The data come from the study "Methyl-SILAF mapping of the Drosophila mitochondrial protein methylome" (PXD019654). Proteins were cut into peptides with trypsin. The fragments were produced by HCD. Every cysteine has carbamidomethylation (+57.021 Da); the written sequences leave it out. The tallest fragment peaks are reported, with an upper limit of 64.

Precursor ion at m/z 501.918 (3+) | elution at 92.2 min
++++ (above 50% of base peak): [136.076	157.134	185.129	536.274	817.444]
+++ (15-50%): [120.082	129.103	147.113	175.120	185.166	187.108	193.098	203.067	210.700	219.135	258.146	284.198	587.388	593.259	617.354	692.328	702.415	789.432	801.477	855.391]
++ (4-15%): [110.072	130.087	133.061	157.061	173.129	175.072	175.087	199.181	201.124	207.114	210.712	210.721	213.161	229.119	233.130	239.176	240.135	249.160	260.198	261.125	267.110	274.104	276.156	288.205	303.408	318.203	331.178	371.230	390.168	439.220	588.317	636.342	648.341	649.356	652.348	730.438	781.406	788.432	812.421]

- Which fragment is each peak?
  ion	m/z
y1 +K	147.113
y2 +E	276.156
y3 +Y	439.220
y4 +P	536.274
y5 +L	649.356
y6 +Y	812.421
b5	593.259
b6 +V	692.328
b7 +Y	855.391
y1-H2O	129.103
y1-NH3	130.087
y2-H2O	258.146
internal-PYE	390.168
F immonium	120.082
Y immonium	136.076

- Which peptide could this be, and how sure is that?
  KFDSDVYLPYEK
Conf.: firm, 99%
Could also be: none found

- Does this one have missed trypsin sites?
  Missed after K1; count 1.

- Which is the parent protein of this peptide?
  Aconitate hydratase, mitochondrial (mAcon1, Q9VIE8), residues 43 to 54.

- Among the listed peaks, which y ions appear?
  y1, y2, y3, y4, y5 and y6.

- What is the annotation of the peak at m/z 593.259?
  m/z 593.259 is b5: the first 5 residues (KFDSD), charge 1+.